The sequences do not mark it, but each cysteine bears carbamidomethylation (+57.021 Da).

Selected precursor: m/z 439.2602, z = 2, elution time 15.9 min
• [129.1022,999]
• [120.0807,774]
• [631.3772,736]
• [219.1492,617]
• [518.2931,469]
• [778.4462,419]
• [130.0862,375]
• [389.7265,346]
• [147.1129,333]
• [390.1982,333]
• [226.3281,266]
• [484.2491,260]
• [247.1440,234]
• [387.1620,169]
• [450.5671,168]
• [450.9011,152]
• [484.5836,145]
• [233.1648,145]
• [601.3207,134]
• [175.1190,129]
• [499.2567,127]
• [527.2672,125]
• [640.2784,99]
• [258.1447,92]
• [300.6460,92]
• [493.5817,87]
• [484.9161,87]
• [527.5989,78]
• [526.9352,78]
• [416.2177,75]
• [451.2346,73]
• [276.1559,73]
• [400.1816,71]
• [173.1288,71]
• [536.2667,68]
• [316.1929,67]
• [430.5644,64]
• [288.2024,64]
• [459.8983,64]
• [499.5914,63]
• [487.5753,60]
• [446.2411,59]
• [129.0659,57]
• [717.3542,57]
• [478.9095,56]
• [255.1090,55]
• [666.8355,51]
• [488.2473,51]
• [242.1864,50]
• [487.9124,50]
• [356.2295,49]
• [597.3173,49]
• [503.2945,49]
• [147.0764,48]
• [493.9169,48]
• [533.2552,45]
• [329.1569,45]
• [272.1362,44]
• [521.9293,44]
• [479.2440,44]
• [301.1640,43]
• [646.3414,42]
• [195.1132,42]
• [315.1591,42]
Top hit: VFIKNEK
Reliability: almost certain
Modifications: none; Formula: C41H68N10O11; Calculated mass: 876.5069 Da; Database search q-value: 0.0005; Measured neutral mass: 876.506 Da
Fragment matches:
120.0807  immonium F
129.1022  y1-H2O
130.0862  y1-NH3
147.1129  y1
219.1492  a2
242.1864  int(IK)
247.1440  b2
258.1447  y2-H2O
276.1559  y2
316.1929  y5++
356.2295  int(IKN)
389.7265  y6++
390.1982  y3
503.2945  int(FIKN)
518.2931  y4
631.3772  y5
778.4462  y6

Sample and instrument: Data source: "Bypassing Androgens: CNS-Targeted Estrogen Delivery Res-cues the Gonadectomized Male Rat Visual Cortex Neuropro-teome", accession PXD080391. The sample is from Rattus norvegicus. Visual cortex homogenized in 8 M urea, reduced, alkylated, trypsin digested, C18 cleanup; nanoLC on PepMap Neo C18 with Orbitrap Exploris 480, positive mode, DDA (90 min gradient) and DIA (60 min, variable 8 m/z windows). Conditions of this sample: strain: Brown Norway; material: visual cortex. Digestion enzyme: trypsin. Instrument used: Orbitrap Exploris 480.